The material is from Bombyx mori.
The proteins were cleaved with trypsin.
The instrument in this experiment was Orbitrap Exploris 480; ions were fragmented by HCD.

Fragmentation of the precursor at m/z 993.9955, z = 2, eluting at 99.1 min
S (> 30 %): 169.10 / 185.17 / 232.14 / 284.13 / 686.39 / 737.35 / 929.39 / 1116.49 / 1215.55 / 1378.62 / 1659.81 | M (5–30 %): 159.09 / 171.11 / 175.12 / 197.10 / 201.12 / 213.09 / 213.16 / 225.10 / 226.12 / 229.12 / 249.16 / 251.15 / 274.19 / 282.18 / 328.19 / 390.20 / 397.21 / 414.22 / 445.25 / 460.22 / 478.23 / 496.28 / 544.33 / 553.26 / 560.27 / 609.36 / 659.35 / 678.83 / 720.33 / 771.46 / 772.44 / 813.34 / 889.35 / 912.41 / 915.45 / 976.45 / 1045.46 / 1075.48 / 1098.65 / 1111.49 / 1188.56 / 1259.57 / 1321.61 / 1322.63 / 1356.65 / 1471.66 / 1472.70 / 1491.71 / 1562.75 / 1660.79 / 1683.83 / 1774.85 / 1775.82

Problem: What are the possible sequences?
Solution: {"VIDPALYVARPEDEDLGD": 0.99}

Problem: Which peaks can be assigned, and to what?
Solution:
- 185.17: a2
- 213.16: b2
- 282.18: internal PAL
- 284.13: internal DPA
- 328.19: b3
- 397.21: internal IDPA
- 445.25: internal PALY
- 496.28: b5
- 609.36: b6
- 737.35: y13-18(2+)
- 772.44: b7
- 889.35: y8
- 1045.46: y9
- 1098.65: b10
- 1116.49: y10
- 1215.55: y11
- 1378.62: y12
- 1491.71: y13
- 1562.75: y14
- 1659.81: y15
- 1683.83: b15
- 1774.85: y16

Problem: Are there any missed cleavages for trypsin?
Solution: No site was missed.